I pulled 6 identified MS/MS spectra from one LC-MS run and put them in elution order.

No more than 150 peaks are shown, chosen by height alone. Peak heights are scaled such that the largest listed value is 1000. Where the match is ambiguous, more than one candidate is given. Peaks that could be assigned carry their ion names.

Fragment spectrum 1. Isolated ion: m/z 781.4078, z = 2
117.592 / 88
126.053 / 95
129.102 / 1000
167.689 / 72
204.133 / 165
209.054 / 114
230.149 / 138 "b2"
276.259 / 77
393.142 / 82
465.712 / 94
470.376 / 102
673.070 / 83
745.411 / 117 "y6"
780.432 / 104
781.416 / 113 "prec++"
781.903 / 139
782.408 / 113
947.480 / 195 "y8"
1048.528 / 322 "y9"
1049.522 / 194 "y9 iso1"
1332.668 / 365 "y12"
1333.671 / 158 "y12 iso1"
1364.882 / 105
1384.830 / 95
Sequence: TKGNLTSDEQTVLR
Chance of being right: 0.90
Could also be: none in contention

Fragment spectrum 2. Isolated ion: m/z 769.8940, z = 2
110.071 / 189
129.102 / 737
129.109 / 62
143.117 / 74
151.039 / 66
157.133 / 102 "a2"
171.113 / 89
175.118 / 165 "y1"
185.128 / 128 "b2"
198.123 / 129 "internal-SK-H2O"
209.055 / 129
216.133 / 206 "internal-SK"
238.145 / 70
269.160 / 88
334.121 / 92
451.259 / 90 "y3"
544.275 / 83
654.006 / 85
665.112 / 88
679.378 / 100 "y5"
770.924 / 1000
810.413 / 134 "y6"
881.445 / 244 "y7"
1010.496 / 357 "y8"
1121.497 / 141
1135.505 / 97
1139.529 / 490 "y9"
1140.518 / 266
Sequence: IASKEEAMVEIYR
Chance of being right: 0.99
Could also be: none in contention

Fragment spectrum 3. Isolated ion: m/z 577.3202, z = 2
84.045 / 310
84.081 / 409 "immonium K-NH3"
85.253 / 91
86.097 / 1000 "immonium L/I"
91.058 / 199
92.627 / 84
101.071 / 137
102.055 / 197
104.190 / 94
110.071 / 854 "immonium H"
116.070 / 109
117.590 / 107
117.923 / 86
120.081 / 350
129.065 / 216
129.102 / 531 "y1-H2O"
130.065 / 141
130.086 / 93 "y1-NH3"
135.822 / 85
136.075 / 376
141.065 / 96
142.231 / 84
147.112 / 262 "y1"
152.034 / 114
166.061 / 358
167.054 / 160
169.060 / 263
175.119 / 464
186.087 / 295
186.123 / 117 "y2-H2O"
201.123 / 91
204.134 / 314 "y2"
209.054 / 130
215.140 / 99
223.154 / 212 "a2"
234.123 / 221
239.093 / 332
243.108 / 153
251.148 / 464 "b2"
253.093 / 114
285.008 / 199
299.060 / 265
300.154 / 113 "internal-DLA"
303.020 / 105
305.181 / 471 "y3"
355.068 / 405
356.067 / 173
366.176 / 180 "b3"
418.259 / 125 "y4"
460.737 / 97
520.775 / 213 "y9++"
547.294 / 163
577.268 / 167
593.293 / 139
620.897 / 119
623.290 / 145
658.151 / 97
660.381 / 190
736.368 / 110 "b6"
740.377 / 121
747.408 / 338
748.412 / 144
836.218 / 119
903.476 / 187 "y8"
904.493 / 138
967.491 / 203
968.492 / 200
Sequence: LHDLAWITGK
Chance of being right: 0.99
Could also be: none in contention
Another precursor seems to contribute: GQGYSLMQLR [z=2] - y1 175.119, b2 186.087, b3 243.108, y4 547.294, y5 660.381, y6 747.408, y8 967.491

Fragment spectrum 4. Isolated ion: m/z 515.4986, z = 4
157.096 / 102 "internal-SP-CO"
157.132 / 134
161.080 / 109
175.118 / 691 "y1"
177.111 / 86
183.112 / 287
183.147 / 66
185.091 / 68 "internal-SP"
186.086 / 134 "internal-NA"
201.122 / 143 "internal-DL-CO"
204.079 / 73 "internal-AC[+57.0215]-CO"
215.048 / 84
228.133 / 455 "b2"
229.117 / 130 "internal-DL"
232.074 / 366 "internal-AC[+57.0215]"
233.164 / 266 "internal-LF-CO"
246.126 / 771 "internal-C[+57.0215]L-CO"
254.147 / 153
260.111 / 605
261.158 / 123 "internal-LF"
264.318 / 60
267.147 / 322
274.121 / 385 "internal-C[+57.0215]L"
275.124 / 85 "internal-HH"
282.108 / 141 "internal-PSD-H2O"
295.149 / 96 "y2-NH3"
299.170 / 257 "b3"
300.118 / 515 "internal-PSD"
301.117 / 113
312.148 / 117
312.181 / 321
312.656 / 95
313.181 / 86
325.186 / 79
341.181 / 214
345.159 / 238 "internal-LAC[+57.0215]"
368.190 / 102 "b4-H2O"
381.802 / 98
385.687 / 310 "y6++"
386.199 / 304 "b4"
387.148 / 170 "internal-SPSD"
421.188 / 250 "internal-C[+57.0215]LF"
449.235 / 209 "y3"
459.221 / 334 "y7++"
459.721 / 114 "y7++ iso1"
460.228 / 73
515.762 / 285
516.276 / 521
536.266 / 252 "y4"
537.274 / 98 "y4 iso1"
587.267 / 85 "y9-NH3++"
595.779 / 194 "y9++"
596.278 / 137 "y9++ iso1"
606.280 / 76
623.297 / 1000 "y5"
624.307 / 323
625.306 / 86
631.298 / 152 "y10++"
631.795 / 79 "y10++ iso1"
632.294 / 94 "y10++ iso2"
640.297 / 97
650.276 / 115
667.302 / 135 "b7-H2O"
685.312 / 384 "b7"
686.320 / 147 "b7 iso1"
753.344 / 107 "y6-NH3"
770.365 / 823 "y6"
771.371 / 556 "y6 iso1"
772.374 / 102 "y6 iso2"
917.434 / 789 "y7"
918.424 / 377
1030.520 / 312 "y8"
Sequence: LNASPSDLAC[+57.0215]LFFSSHHR
Chance of being right: 0.99
Could also be: none in contention

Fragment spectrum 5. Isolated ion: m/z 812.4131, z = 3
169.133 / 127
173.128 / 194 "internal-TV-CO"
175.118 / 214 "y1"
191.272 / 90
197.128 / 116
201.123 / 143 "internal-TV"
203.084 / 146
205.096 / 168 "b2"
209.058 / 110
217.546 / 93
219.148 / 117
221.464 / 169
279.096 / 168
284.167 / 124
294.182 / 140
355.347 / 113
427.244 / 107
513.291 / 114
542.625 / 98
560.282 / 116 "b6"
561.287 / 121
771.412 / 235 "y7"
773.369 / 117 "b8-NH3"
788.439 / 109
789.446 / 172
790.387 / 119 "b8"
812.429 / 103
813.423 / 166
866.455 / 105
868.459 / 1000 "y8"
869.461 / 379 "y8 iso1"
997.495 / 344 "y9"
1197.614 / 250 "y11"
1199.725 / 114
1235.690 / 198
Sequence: FGANGLMVFTTVTVEPSATVHTR
Chance of being right: 0.90
Could also be: none in contention

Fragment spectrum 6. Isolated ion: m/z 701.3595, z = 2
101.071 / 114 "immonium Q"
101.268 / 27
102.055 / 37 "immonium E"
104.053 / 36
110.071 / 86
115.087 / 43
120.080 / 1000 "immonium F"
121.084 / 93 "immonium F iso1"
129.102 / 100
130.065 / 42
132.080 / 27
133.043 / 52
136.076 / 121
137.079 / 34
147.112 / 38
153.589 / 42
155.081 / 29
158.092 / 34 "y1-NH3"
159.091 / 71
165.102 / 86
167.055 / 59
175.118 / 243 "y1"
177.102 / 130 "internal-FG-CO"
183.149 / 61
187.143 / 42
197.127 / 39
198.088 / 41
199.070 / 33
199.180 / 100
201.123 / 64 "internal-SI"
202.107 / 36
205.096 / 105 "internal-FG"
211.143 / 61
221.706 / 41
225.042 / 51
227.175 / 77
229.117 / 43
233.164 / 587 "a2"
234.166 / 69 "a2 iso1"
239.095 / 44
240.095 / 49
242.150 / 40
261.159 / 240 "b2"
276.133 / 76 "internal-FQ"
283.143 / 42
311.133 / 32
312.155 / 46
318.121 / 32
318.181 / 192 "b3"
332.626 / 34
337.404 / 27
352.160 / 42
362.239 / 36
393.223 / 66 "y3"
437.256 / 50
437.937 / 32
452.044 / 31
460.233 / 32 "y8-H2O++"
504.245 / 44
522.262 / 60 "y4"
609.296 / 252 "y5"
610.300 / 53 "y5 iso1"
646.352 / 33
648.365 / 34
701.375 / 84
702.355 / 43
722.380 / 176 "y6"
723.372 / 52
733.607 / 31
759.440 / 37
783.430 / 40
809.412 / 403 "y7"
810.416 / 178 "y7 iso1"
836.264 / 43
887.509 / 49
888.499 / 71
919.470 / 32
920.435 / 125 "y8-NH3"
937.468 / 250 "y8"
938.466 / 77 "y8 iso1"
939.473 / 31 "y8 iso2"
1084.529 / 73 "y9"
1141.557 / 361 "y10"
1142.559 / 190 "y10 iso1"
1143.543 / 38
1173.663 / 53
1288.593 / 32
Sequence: LFGFQSISEFAR
Chance of being right: 0.99
Could also be: none in contention

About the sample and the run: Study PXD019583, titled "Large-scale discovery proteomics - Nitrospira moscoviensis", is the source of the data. Sample from Nitrospira moscoviensis. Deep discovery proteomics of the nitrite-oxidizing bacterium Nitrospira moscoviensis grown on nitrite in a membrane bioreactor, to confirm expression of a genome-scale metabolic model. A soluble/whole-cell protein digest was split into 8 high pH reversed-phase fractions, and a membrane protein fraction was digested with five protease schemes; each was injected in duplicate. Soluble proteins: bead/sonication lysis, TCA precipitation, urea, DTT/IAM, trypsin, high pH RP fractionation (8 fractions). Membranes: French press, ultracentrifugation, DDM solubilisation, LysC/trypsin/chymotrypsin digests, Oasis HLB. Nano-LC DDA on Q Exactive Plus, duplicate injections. Recorded for this sample: run type: fraction series; strain: M-1; genome: NZ_CP011801.1; material: cells; medium: NOB mineral salts medium with nitrite; setting: membrane bioreactor, steady state; extract: soluble protein fraction, high pH reversed-phase fractionated; fraction: high pH fraction 8. Proteins were subjected to digestion with trypsin.